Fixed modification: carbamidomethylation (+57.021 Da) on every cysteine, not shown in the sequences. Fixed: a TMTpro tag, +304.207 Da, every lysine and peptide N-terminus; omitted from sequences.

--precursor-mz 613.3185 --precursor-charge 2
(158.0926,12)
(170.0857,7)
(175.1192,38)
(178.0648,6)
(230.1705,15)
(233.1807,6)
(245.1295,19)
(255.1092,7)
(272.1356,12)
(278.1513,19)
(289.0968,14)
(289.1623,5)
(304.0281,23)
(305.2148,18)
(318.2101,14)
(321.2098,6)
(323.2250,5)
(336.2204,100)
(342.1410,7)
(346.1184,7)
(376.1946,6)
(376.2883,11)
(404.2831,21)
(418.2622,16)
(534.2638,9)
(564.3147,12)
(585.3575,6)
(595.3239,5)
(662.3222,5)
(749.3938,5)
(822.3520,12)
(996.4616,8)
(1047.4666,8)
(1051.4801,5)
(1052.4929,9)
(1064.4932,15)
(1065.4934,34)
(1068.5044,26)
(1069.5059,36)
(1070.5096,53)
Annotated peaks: y1 +R at 175.1192, y2 +N at 289.1623, y3 +S at 376.1946, y5 +GT at 534.2638, y6 +Q at 662.3222, y7 +C at 822.3520, b1 +V at 404.2831, b2 +C at 564.3147, b4 +QG at 749.3938, y1-NH3 at 158.0926, y2-NH3 at 272.1356, a1 at 376.2883, int(CQG) at 346.1184, tag ion at 305.2148
Peptide candidates:
1) VCQGTSNR (secure, 99%)
Theoretical neutral mass: 1224.6206 Da; Mass error: +1.5 ppm; Matched intensity: 27%; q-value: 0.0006; Species: Rattus norvegicus; Neutral mass: 1224.622 Da

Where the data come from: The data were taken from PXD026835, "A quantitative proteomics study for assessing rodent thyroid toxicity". Source species: Rattus norvegicus. Sample details: strain: Wistar (RjHan:WI), male; material: liver; fraction: 1. Cleaved with trypsin. Spectra were recorded on Q Exactive HF using HCD fragmentation.